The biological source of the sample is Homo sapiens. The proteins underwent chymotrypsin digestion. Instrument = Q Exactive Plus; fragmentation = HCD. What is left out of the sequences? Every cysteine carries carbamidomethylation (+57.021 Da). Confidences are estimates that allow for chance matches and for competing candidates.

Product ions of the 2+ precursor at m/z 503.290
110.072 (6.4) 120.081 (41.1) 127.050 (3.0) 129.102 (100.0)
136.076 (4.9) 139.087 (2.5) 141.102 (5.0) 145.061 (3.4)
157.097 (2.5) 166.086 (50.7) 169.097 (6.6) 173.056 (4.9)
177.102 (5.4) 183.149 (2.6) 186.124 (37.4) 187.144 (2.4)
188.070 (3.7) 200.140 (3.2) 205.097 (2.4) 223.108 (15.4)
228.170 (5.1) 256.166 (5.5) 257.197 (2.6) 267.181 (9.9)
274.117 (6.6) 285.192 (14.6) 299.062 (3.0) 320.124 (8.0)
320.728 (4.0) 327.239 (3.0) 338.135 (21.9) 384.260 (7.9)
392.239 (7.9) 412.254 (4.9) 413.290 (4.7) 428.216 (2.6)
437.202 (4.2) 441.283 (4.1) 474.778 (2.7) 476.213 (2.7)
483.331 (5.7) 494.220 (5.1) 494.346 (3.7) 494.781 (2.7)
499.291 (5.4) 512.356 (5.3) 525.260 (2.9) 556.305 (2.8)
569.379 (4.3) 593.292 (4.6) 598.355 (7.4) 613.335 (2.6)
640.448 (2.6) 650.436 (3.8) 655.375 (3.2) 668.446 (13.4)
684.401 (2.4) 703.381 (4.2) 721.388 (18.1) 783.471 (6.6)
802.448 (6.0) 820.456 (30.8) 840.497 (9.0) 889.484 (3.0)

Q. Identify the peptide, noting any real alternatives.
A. GKVKVGVN(+0.98)GF (firm)

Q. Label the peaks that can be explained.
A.
ion	m/z
y1	166.086
y2	223.108
y3	338.135
y4	437.202
y5	494.220
y6	593.292
y7	721.388
y8	820.456
y9²⁺	474.778
b2	186.124
b3	285.192
b4	413.290
b5	512.356
b6	569.379
b7	668.446
b8	783.471
b8²⁺	392.239
b9	840.497
y2-H2O	205.097
y3-H2O	320.124
b2-NH3	169.097
b3-H2O	267.181
b5-H2O	494.346
b7-H2O	650.436
a3	257.197
a7	640.448
prec-NH3²⁺	494.781
int. VG-CO	129.102
int. N(+0.98)G-CO	145.061
int. VG	157.097
int. N(+0.98)G	173.056
int. KV	228.170
int. VGV	256.166
int. VKV	327.239
int. VKVG	384.260
Imm-F	120.081

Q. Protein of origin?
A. Glyceraldehyde-3-phosphate dehydrogenase (GAPDH, P04406), residues 2 to 11.

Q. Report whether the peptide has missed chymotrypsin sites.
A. No missed sites.

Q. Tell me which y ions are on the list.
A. y1, y2, y3, y4, y5, y6, y7, y8 and y9.

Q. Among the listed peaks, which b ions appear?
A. b2, b3, b4, b5, b6, b7, b8 and b9.